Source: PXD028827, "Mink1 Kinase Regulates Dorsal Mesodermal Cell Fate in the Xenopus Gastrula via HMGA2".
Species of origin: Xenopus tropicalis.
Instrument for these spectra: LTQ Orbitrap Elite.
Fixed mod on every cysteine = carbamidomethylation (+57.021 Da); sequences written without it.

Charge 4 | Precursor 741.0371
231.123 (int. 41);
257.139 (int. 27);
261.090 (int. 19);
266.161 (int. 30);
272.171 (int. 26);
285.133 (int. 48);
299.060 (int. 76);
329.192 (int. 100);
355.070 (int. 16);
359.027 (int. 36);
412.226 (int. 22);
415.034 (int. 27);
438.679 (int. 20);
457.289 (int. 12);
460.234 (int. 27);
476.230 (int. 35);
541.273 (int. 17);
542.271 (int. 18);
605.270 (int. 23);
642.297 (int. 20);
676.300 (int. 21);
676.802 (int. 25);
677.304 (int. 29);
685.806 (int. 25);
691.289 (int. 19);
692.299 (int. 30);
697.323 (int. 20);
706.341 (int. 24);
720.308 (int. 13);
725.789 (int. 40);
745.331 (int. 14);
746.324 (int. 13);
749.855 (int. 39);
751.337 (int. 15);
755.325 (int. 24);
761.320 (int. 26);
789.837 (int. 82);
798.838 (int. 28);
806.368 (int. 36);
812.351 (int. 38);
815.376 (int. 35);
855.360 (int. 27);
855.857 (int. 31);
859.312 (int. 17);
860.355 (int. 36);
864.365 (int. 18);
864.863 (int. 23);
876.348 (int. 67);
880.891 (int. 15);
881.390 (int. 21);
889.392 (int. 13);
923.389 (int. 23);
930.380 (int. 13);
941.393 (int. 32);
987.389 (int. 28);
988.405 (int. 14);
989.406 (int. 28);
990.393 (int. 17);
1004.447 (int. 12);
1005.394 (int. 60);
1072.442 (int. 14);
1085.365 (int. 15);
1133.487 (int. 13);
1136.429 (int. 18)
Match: KHFESTGRAS(ph)AEGASMMEDS(ph)SEM(ox)GPR
Certainty: about even
Other candidates: KHFES(ph)TGRASAEGASMMEDS(ph)SEM(ox)GPR (less likely); KHFEST(ph)GRASAEGASMMEDS(ph)SEM(ox)GPR (less likely)
Same sequence; the site is what is uncertain.
Observed mass: 2960.119 Da
Ion assignments under the best match: y2 +PR = 272.17, y3 +G = 329.19, y4 +M(ox) = 476.23, y5 +E = 605.27, y6 +S = 692.30, y7 +S(ph) = 859.31, b2 +KH = 266.16, b4 +FE = 542.27, b12^2+ = 691.29, b14^2+ +GA = 755.33, b15^2+ +S = 798.84, b16^2+ +M = 864.37, y4-CH4SO = 412.23, y5-CH4SO = 541.27, y7-H3PO4 = 761.32, y8-H3PO4 = 876.35, y8-H3PO4^2+ = 438.68, y9-H3PO4 = 1005.39, y9-H2O = 1085.37, y10-H3PO4 = 1136.43, b14-H3PO4^2+ = 706.34, b14-H2O^2+ = 746.32, b15-H3PO4^2+ = 749.86, b15-H2O^2+ = 789.84, b16-H3PO4^2+ = 815.38, b16-H2O^2+ = 855.36, b16-NH3^2+ = 855.86, b17-H3PO4^2+ = 880.89, HF-CO internal = 257.14, ME internal = 261.09, HF internal = 285.13, b16^2+ M+1 = 864.86, b17-H3PO4^2+ M+1 = 881.39